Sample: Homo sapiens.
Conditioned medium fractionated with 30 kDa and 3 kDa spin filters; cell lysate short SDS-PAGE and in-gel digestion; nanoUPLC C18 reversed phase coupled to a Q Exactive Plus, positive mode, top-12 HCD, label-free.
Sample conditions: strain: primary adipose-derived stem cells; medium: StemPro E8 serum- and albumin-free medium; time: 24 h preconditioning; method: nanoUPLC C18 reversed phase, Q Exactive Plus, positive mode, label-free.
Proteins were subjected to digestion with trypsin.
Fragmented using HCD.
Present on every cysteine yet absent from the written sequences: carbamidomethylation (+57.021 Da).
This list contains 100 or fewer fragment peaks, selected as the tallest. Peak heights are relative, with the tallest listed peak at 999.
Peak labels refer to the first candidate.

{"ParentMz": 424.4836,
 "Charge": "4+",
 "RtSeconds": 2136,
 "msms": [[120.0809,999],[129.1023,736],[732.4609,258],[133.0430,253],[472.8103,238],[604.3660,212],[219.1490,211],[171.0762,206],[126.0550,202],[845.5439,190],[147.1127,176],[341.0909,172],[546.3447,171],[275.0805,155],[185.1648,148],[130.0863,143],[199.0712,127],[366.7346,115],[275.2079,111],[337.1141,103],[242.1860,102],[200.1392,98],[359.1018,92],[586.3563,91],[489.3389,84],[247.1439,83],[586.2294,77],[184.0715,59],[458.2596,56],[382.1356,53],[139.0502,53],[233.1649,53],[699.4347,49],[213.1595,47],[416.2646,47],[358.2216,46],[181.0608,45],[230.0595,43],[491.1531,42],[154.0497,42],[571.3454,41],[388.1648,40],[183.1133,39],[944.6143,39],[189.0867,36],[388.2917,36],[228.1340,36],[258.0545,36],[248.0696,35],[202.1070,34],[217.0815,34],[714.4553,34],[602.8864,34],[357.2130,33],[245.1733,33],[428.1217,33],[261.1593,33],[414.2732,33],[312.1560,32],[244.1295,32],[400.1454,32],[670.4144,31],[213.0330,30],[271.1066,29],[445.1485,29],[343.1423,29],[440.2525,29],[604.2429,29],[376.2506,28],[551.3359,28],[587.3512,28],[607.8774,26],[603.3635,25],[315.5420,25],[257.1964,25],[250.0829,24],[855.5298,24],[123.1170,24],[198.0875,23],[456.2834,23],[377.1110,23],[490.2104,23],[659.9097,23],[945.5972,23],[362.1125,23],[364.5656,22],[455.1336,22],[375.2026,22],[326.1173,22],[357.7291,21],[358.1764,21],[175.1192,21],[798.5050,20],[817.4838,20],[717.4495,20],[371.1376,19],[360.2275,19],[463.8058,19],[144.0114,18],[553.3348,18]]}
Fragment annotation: y1 +K at 147.1127 | y2 +K at 275.2079 | y3 +L at 388.2917 | y4 +T at 489.3389 | y4^2 at 245.1733 | y5 +D at 604.3660 | y6 +K at 732.4609 | y6^2 at 366.7346 | y7 +L at 845.5439 | y8 +V at 944.6143 | y8^2 at 472.8103 | y8^3 at 315.5420 | y9^2 +F at 546.3447 | y9^3 at 364.5656 | y10^2 +L at 602.8864 | y11^2 +N at 659.9097 | b2 +ES at 217.0815 | b3 +C at 377.1110 | b4 +N at 491.1531 | b5 +L at 604.2429 | y1-18 at 129.1023 | y1-17 at 130.0863 | y2-18 at 257.1964 | y5-18 at 586.3563 | y6-18 at 714.4553 | y6-18^2 at 357.7291 | y6-17^2 at 358.2216 | y7-18^2 at 414.2732 | y8-18^2 at 463.8058 | b2-18 at 199.0712 | b3-18 at 359.1018 | b5-18 at 586.2294 | a2 at 189.0867 | int(VL-28) at 185.1648 | int(NL-28) at 200.1392 | int(VL) at 213.1595 | int(FV-28) at 219.1490 | int(NL) at 228.1340 | int(SC-18) at 230.0595 | int(LF-28) at 233.1649 | int(LK) at 242.1860 | int(KD) at 244.1295 | int(FV) at 247.1439 | int(SC) at 248.0696 | int(LF) at 261.1593 | int(CN) at 275.0805 | int(LKD) at 357.2130 | int(LFV) at 360.2275 | int(SCN) at 362.1125 | int(NLF) at 375.2026 | int(CNL) at 388.1648 | int(VLKD) at 456.2834 | int(LKDT) at 458.2596 | imm F at 120.0809 | imm C(cam) at 133.0430
Possible sequences:
1. ESCNLFVLKDTLKK | 99%
Elemental formula: C75H127N19O23S; Precursor mass error: -1.2 ppm; From protein: 72 kDa type IV collagenase (MMP2, P08253); Protein positions: 63-76; Order taken from the database: E1-S2